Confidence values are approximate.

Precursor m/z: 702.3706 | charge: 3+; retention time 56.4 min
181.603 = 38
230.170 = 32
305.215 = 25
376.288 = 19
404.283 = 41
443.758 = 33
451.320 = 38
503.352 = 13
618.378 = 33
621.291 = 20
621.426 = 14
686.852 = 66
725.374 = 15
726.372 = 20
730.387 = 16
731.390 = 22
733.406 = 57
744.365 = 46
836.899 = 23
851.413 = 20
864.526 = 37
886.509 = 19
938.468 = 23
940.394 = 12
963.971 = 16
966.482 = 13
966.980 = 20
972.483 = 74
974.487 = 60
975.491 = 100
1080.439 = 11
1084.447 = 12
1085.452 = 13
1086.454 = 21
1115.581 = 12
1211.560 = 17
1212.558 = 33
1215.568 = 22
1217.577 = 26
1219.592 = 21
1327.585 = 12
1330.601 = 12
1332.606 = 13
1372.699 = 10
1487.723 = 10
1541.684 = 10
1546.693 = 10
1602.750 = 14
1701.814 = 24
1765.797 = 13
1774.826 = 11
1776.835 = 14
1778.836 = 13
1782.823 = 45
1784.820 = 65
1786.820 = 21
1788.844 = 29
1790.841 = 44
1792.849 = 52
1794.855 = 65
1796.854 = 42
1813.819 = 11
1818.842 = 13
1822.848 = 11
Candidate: unidentified

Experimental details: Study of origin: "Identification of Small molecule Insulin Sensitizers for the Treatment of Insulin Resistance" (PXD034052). Taxon: Mus musculus. Recorded for this sample: multiplex: pooled TMTpro-16plex channels of mixed experimental conditions. Proteins were subjected to digestion with trypsin. MS2 spectra: HCD, acquired on Orbitrap Eclipse.